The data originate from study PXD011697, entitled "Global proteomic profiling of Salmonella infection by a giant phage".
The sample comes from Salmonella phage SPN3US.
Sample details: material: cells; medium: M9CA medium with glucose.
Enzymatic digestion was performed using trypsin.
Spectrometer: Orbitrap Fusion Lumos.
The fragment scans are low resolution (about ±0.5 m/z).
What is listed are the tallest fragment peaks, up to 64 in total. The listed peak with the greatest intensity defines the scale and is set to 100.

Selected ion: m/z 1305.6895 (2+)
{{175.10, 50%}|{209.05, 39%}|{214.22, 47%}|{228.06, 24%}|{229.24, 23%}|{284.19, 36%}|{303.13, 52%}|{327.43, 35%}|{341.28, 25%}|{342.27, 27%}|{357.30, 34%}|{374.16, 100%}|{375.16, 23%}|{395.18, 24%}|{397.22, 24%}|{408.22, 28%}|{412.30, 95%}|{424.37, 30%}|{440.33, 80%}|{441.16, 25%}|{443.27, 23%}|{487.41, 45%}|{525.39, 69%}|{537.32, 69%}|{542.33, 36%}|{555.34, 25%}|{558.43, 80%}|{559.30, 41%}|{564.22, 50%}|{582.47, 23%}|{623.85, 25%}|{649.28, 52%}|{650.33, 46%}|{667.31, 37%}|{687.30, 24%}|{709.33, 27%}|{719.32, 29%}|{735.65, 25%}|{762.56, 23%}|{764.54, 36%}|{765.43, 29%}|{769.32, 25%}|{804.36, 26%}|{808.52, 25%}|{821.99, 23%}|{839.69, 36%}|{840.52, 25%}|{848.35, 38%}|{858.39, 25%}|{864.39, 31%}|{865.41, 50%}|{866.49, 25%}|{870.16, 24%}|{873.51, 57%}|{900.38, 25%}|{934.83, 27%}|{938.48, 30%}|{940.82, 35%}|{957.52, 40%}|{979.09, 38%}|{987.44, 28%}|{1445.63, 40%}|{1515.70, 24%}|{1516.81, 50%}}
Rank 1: GVGLLLNNTIVAGTNN[Deamidated]ANWEALAQR - 45% or GVGLLLNNTIVAGTN[Deamidated]NANWEALAQR - 30% or GVGLLLNNTIVAGTNNAN[Deamidated]WEALAQR - 10% or GVGLLLNN[Deamidated]TIVAGTNNANWEALAQR - 5%
Positional isomers that this scan does not fully resolve.
Protein: Uncharacterized protein (SPN3US_0227, G5DEX0); Taxon: Salmonella phage
Peaks accounted for (best match):
ion	m/z
y1	175.10
b3	214.22
y2	303.13
b4	327.43
y3	374.16
y3 isotope	375.16
b5	440.33
b5 isotope	441.16
y4	487.41
y5	558.43
b7	667.31
y6	687.30
b8-NH3	764.54
y15 2+	808.52
y16 2+ or b9-NH3	865.41
y7	873.51
y8	987.44
y13	1445.63
y14	1516.81